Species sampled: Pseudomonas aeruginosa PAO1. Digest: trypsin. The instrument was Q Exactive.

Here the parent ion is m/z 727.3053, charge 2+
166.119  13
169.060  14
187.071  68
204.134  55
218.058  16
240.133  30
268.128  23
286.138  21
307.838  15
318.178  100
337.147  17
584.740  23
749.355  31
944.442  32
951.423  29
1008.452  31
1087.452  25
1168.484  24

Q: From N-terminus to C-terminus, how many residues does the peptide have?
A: Its length is 14 residues.

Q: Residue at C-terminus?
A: Residue: lysine (K).

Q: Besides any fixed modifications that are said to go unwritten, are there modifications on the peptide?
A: Yes. To be listed: carbamidomethylation on C4 and oxidation on M9.

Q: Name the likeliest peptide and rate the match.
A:
1. EGVC[+57.0215]GSDGM[+15.9949]NINGK	99%

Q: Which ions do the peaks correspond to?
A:
169.060,b2-H2O
187.071,b2
204.134,y2
218.058,int(C[+57.0215]G)
268.128,b3-H2O
286.138,b3
318.178,y3
584.740,y11++
749.355,y7
944.442,y10-CH4SO
951.423,y9
1008.452,y10
1168.484,y11